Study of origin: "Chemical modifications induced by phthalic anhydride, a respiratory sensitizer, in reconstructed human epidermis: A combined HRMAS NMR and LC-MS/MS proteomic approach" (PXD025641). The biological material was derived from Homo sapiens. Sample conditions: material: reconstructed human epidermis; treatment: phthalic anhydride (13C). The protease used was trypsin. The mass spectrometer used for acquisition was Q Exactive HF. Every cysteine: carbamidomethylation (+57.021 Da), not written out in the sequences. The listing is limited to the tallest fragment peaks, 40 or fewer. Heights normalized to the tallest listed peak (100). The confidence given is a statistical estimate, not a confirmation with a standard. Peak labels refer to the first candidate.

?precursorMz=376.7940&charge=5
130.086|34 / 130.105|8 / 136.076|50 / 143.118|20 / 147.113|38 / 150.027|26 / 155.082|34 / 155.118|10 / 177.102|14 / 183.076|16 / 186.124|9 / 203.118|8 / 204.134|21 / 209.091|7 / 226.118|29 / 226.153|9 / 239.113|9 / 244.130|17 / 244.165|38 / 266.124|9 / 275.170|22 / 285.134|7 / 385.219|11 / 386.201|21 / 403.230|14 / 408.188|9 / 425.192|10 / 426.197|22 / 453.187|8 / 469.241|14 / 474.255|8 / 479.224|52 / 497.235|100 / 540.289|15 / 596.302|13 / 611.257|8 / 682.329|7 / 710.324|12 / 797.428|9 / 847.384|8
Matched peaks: {"y1": 147.113, "y2": 204.134, "y3": 275.170, "y4": 403.230, "y5": 540.289, "y8": 797.428, "y1-17": 130.086, "y2-18": 186.124, "y4-18": 385.219, "y4-17": 386.201, "b2-18": 183.076, "b4-18": 426.197, "b5-18": 497.235, "b6-18": 596.302, "int HT": 239.113, "int DK": 244.130, "int HQ": 266.124, "int FH": 285.134}
Leading candidate: EADKAVQGFHTGVHQAGK
Assignment confidence: 0.90
Other contenders: none in contention
Modified residues: none; Elemental formula: C81H126N26O26; Calculated mass: 1878.9337 Da; Explained intensity: 50%; Bonds covered: 6 of 17; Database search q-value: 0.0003; Protein: Suprabasin (SBSN, Q6UWP8); Protein's organism: Homo sapiens; Order taken from the database: E1-H10, T11-V13